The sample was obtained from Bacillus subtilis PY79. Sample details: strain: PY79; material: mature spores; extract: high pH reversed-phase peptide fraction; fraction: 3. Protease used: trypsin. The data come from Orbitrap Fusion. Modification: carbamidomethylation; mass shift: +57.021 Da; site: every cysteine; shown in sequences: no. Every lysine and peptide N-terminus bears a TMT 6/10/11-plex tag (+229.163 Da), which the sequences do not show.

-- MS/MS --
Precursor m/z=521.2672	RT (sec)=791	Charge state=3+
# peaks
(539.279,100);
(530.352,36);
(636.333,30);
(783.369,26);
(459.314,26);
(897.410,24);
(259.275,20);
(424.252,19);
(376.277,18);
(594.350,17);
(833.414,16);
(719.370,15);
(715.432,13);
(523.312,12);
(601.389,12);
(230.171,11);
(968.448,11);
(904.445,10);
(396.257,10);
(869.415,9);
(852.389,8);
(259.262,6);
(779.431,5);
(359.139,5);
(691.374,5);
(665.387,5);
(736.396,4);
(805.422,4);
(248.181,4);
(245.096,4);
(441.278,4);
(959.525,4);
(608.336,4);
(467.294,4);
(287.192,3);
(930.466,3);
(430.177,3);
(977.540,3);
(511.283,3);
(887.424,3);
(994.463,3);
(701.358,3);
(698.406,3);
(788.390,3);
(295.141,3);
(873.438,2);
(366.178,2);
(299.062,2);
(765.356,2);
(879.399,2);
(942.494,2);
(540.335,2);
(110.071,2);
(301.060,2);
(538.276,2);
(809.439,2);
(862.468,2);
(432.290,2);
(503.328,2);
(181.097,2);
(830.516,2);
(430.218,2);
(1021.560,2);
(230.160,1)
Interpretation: GHDPM[Oxidation]NAAM[Oxidation]K, 99%
Modifications: oxidation on M5 and oxidation on M9 | Chemical formula: C59[13C]8H110N16[15N]2O20S2 | Monoisotopic mass: 1560.7794 Da | Matched intensity: 81% | Protein: Probable 3-hydroxyacyl-CoA dehydrogenase (fadN, O32178) | Protein's organism: Bacillus subtilis
Assigned peaks: b3 (539.28) | y3-CH4SO (530.35) | b4 (636.33) | b5 (783.37) | y2-CH4SO (459.31) | b6 (897.41) | b2 (424.25) | y1 (376.28) | y3 (594.35) | b6-CH4SO (833.41) | b5-CH4SO (719.37) | y5-CH4SO (715.43) | y2 (523.31) | y4-CH4SO (601.39) | whole tag (230.17) | b7 (968.45) | b7-CH4SO (904.45) | a2 (396.26) | a6 (869.42) | y5 (779.43) | int PM[Oxidation]N (359.14) | y4 (665.39) | int PM[Oxidation] (245.10) | y7-CH4SO (959.53) | a4 (608.34) | b1 (287.19) | int PM[Oxidation]NA (430.18) | a3 (511.28) | b5-H2O (765.36) | b6-H2O (879.40) | imm. H (110.07) | y6-CH4SO (862.47)